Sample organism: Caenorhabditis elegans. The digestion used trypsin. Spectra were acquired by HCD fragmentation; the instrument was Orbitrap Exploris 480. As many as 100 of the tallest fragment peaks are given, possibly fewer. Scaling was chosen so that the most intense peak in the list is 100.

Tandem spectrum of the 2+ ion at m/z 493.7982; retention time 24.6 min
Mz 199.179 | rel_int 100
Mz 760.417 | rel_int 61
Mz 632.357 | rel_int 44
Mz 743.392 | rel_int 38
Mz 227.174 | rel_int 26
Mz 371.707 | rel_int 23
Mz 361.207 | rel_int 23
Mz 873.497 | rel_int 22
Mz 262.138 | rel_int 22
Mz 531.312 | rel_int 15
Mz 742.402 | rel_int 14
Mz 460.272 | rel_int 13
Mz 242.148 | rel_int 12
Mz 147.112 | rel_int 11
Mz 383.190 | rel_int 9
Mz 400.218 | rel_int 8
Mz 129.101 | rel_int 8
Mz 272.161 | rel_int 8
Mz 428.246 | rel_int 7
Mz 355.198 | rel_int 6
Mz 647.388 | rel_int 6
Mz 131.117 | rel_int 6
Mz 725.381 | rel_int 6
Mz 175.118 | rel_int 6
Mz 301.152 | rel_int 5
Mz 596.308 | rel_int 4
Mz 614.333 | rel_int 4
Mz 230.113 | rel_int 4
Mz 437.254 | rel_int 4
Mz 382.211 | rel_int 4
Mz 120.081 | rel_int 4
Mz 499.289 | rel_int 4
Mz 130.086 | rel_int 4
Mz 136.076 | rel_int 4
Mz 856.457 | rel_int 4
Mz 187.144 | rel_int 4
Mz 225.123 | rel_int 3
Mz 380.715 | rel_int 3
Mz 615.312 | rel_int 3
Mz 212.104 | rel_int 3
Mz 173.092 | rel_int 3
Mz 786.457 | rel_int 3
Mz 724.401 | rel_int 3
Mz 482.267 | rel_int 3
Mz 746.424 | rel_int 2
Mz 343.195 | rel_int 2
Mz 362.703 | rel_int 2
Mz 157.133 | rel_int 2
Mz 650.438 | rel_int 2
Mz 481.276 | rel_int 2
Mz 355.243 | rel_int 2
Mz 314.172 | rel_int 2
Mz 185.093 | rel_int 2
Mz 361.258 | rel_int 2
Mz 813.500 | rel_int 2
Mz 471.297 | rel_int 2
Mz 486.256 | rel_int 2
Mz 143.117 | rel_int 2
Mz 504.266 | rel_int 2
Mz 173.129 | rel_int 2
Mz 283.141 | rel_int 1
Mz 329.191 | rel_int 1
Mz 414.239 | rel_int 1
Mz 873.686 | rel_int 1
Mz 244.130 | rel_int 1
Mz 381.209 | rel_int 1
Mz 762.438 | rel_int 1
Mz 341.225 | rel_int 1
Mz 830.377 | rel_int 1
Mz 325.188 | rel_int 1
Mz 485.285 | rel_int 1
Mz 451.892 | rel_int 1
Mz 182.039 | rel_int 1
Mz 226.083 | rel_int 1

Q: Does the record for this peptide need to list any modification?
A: Nope.

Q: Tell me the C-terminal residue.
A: It is lysine (K).

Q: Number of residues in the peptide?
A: It has 9 residues.

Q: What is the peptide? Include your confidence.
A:
* LLQTAVVDK, probability 99%

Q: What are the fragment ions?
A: 129.101 [y(1)-18] | 130.086 [y(1)-17] | 147.112 [y(1)] | 173.092 [int(TA)] | 199.179 [a(2)] | 212.104 [int(QT-18)] | 227.174 [b(2)] | 230.113 [int(QT)] | 242.148 [int(LQ)] | 244.130 [y(2)-18] | 262.138 [y(2)] | 272.161 [int(TAV)] | 314.172 [int(VVD)] | 343.195 [y(3)-18] | 361.207 [y(3)] | 371.707 [y(7)-18(2+)] | 380.715 [y(7)(2+)] | 400.218 [int(QTAV)] | 428.246 [y(8)-18(2+)] | 437.254 [y(8)(2+)] | 460.272 [y(4)] | 485.285 [prec-17(2+)] | 531.312 [y(5)] | 632.357 [y(6)] | 742.402 [y(7)-18] | 743.392 [y(7)-17] | 760.417 [y(7)] | 873.497 [y(8)]

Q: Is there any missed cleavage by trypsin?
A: None.

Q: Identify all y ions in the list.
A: y1, y2, y3, y4, y5, y6, y7 and y8.

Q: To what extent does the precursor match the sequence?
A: Against the calculated m/z of 493.7977, the error is +1.1 ppm.